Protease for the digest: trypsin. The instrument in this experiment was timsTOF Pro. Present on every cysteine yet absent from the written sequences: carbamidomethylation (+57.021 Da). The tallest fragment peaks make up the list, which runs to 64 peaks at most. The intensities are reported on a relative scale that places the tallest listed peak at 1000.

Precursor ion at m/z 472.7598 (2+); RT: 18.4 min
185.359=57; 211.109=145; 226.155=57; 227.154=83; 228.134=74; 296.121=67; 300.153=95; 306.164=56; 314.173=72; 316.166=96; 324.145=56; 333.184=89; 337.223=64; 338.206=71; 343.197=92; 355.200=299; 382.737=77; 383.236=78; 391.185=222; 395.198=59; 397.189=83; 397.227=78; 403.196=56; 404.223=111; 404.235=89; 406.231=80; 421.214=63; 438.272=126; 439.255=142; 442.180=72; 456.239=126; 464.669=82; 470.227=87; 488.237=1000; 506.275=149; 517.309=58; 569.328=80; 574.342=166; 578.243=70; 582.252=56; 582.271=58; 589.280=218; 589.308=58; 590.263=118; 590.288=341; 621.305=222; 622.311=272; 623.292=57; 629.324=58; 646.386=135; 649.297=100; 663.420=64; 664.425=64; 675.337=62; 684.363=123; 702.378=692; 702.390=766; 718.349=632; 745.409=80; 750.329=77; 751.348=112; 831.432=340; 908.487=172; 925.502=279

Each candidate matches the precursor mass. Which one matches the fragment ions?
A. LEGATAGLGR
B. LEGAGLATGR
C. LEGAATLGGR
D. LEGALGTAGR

Result: B, LEGAGLATGR.

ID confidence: 99%
Ions assigned: 702.39 y8 | 831.43 y9 | 574.34 y6 | 404.22 y4 | 316.17 y3-NH3 | 300.15 b3 | 333.18 y3 | 517.31 y5